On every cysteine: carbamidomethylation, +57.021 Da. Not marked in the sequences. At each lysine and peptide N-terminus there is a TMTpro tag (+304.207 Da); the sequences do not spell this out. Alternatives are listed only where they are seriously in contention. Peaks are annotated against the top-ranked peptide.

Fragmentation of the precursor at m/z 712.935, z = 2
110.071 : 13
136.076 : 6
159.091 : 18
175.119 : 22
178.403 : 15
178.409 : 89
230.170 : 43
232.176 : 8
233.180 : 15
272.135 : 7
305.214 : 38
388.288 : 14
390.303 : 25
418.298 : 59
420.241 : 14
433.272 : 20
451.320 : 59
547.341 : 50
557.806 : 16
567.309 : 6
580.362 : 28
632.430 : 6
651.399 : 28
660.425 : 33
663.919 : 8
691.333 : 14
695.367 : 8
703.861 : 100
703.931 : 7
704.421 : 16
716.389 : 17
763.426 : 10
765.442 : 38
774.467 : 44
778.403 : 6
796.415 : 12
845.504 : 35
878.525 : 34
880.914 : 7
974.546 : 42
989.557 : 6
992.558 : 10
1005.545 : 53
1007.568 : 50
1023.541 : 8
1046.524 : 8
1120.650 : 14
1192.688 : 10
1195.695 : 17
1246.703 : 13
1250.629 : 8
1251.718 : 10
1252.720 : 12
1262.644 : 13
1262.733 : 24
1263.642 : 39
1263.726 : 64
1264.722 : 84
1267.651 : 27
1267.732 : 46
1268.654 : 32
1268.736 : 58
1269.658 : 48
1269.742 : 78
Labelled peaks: 305.214 is cleaved tag; 390.303 is a1; 418.298 is b1; 451.320 is y1; 547.341 is b2; 580.362 is y2; 632.430 is a3; 651.399 is y3; 660.425 is b3; 703.931 is precursor-H2O++; 704.421 is precursor-NH3++; 765.442 is y4; 774.467 is b4; 845.504 is b5; 878.525 is y5; 974.546 is b6; 989.557 is y6-H2O; 1007.568 is y6
Best match: IELNAEK
Match confidence: 0.50
Also possible: LELNAEK (0.50)
Observed mass: 1423.855 Da

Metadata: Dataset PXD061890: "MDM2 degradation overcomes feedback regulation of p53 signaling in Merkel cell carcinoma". Taxon: Homo sapiens. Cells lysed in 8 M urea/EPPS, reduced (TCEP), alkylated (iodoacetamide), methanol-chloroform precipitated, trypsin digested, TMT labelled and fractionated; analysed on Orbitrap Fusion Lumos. Proteins were subjected to digestion with trypsin. The instrument in this experiment was Orbitrap Fusion Lumos; ions were fragmented by HCD.